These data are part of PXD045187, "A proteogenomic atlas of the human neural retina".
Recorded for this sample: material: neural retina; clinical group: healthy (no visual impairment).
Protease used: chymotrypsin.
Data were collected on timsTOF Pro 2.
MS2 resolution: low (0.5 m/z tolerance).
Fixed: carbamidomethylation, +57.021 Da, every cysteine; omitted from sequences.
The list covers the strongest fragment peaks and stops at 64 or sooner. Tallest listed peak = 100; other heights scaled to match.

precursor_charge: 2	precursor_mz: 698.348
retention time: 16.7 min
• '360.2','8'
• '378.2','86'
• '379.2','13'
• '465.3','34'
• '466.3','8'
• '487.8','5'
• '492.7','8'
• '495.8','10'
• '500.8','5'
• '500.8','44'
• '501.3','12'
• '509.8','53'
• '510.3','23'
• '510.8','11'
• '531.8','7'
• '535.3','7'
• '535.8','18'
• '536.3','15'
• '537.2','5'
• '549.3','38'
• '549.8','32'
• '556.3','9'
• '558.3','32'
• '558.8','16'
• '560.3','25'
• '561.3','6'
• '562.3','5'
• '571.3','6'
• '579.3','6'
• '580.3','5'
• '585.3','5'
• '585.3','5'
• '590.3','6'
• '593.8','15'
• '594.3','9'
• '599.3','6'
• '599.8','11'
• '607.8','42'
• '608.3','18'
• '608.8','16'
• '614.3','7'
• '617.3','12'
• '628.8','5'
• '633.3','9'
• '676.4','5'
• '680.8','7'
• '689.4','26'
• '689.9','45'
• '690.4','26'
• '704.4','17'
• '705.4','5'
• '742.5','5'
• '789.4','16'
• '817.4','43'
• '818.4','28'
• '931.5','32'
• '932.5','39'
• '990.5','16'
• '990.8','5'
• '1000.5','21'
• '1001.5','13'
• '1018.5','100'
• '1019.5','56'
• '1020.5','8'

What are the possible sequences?
  RSTSQGSINSPVY (almost certain, 99%)

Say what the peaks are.
b10	1018.5
y3	378.2
b10 M+1	1019.5
b10^2+	509.8
b8	817.4
b12^2+	607.8
y4	465.3
b11^2+	558.3
b9	931.5
parent-H2O^2+	689.4
b5	560.3
b10-H2O	1000.5
b7	704.4
a10	990.5
a8	789.4
y3 M+1	379.2
b6	617.3
y4 M+1	466.3
y3-H2O	360.2
b6-H2O	599.3
y5	579.3
a7	676.4
b7 M+1	705.4

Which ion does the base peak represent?
The ion b10 gives the peak at m/z 1018.5; it corresponds to the first 10 residues (RSTSQGSINS), charge 1+.

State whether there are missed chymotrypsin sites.
No missed sites.

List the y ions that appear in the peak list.
y3, y4 and y5.